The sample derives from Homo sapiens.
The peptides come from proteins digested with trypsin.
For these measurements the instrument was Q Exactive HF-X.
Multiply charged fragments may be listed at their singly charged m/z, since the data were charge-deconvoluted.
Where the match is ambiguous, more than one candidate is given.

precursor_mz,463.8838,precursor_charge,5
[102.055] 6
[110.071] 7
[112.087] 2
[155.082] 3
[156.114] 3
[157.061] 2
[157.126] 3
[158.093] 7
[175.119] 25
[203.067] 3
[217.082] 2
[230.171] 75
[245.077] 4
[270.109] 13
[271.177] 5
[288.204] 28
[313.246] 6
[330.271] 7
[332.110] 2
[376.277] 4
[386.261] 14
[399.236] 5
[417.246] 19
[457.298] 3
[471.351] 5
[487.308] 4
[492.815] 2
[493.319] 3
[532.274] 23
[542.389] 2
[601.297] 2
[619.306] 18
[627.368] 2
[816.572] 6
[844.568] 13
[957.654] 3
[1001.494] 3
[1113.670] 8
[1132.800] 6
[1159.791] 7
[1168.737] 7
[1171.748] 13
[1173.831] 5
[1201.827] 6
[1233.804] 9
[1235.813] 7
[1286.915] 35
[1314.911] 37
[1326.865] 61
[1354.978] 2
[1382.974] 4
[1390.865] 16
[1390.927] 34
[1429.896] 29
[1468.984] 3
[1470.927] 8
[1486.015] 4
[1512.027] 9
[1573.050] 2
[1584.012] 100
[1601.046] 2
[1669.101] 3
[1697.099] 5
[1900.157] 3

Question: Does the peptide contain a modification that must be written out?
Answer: Yes, the peptide bears a TMT 6/10/11-plex tag on K2, a TMT 6/10/11-plex tag on K4 and a TMT 6/10/11-plex tag on K5.

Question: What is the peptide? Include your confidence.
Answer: LK[TMT6plex]EK[TMT6plex]K[TMT6plex]PGDLSDELR (high)

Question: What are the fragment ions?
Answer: y1 +R at 175.119 | y2 +L at 288.204 | y3 +E at 417.246 | y4 +D at 532.274 | y5 +S at 619.306 | y9 at 1001.494 | b2 +LK[TMT6plex] at 471.351 | b4 +EK[TMT6plex] at 957.654 | b5 +K[TMT6plex] at 1314.911 | b7 +PG at 1468.984 | b8 +D at 1584.012 | b9 +L at 1697.099 | y1-NH3 at 158.093 | y2-NH3 at 271.177 | y3-H2O at 399.236 | y5-H2O at 601.297 | a5 at 1286.915 | a9 at 1669.101 | int. PGD at 270.109 | int. SDE at 332.110 | int. K[TMT6plex]PGD at 627.368 | int. K[TMT6plex]EK[TMT6plex] at 844.568 | int. K[TMT6plex]EK[TMT6plex]K[TMT6plex] at 1201.827 | imm(E) at 102.055 | imm(R-NH3) at 112.087 | cleaved tag at 230.171

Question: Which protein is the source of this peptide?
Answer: Splicing factor 3B subunit 2 (SF3B2, Q13435), residues 601 to 614.

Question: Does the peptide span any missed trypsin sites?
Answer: 2 altogether: after K2 and K4.

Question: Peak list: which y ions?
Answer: y1, y2, y3, y4, y5 and y9.